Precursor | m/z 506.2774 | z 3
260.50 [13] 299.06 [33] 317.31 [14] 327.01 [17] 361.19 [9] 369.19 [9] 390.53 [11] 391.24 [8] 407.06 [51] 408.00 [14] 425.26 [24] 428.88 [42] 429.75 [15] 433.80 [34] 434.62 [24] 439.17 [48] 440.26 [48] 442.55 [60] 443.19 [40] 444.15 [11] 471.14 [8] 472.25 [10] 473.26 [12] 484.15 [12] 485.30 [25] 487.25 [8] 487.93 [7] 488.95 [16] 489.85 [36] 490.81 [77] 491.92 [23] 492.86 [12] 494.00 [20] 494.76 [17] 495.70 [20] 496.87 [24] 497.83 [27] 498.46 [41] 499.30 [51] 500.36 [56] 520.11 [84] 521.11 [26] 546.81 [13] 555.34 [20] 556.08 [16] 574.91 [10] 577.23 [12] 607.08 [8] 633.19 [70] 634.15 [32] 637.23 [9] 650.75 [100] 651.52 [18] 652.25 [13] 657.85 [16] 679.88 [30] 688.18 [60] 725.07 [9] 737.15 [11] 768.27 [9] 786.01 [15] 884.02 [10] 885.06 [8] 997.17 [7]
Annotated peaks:
mz,ion
260.50,b4²⁺
317.31,b5²⁺
425.26,b7-H2O²⁺
442.55,y7²⁺
498.46,b8²⁺
499.30,y8²⁺
500.36,parent-H2O³⁺
520.11,b4
521.11,b4 isotope
577.23,y9²⁺
633.19,b5
634.15,b5 isotope
997.17,y8
Best hit: YLSRLSM[+15.9949]QYVIK (0.45); or GTLHVNDFIIPYK (0.10)
The evidence is split between these peptides.
Observed mass: 1515.810 Da

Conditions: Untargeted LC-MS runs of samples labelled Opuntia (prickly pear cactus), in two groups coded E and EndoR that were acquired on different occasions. Proteolytic enzyme: trypsin. The peptide ions were fragmented by CID. The fragment scans are low resolution (about ±0.5 m/z).